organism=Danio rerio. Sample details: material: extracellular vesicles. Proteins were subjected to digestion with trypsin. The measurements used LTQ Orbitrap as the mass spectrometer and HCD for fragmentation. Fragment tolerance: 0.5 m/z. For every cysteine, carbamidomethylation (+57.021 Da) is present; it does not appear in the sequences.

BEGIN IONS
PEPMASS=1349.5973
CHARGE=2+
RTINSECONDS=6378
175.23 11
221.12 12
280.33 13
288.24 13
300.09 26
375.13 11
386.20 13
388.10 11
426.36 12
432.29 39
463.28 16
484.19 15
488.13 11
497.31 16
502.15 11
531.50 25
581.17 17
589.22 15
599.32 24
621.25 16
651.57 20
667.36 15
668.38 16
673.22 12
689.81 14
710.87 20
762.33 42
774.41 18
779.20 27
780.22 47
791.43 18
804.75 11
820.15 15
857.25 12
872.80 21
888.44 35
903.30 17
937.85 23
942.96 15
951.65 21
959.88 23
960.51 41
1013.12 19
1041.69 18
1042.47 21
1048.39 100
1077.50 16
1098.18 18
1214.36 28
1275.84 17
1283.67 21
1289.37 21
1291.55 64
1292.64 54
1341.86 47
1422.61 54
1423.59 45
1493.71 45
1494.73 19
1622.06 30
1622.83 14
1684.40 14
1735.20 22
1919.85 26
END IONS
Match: GELSDDYPSLQAMGWCNNEVGSLR
Confidence in the match: high
Calculated mass: 2697.1799 Da | Precursor error: +0.0 ppm | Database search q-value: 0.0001 | Protein match: Beta-crystallin A4 (cryba4, Q52JI7) | Protein's organism: Danio rerio | Stretches of unproven order: G1-L3, S4-D5, P8-L10, G14-W15, N18-E19
Peak annotations: y1 (175.23) | y2 (288.24) | b3 (300.09) | y3 (375.13) | y4 (432.29) | b5-H2O (484.19) | b5 (502.15) | y5 (531.50) | a6 (589.22) | b6-H2O (599.32) | b7-H2O (762.33) | y7 (774.41) | b7 (780.22) | y8 (888.44) | y17^2+ (959.88) | y18^2+ (1041.69) | y9 (1048.39) | b10 (1077.50) | y11 (1291.55) | y11 isotope (1292.64) | y12 (1422.61) | y12 isotope (1423.59) | y13 (1493.71) | y13 isotope (1494.73) | y14 (1622.06)